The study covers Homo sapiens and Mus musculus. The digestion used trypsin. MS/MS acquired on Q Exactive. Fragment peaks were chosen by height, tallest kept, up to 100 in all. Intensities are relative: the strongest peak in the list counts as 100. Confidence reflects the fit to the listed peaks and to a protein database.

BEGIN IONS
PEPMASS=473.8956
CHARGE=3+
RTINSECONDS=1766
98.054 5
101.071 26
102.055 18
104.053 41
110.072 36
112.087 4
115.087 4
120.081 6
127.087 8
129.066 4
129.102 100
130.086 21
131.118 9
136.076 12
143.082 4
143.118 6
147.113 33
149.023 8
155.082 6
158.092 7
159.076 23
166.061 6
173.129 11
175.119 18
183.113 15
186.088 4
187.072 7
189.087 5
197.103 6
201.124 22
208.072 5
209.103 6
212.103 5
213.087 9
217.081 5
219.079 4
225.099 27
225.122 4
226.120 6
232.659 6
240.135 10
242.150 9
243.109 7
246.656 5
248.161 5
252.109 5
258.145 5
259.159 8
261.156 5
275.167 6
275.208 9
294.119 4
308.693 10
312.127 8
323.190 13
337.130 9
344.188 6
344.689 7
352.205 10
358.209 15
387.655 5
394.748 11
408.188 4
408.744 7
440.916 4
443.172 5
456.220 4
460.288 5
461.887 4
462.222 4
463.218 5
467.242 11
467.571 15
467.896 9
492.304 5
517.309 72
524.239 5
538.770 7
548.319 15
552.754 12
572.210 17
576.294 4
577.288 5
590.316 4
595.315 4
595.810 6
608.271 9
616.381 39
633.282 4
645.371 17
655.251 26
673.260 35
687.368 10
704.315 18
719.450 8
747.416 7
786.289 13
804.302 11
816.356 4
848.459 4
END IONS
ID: SHSMETMVGGQKK
Est. probability: 99%
Modified residues: none
Monoisotopic mass: 1418.6646 Da
Share of listed intensity explained: 54%
Backbone bonds with an ion: 10 of 12
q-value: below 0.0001
Organism: Homo sapiens
Residues whose order the peaks leave open: S1-H2, G10-Q11
Assignments: {"immonium Q": 101.071, "immonium E": 102.055, "immonium M": 104.053, "immonium H": 110.072, "y1-H2O": 129.102, "y1-NH3": 130.086, "y1": 147.113, "int(GQ-CO)": 158.092, "int(GQ)": 186.088, "a2": 197.103, "b4-H2O(2+)": 213.087, "int(SM)": 219.079, "b2": 225.099, "int(GGQ)": 243.109, "y5(2+)": 259.159, "y2": 275.208, "b3-H2O": 294.119, "y6(2+)": 308.693, "b3": 312.127, "b6(2+)": 337.130, "b4": 443.172, "y4": 460.288, "precursor-H2O(3+)": 467.896, "y5": 517.309, "b5": 572.210, "y6": 616.381, "b6-H2O": 655.251, "b6": 673.260, "y7": 747.416, "b7-H2O": 786.289, "b7": 804.302, "y8": 848.459}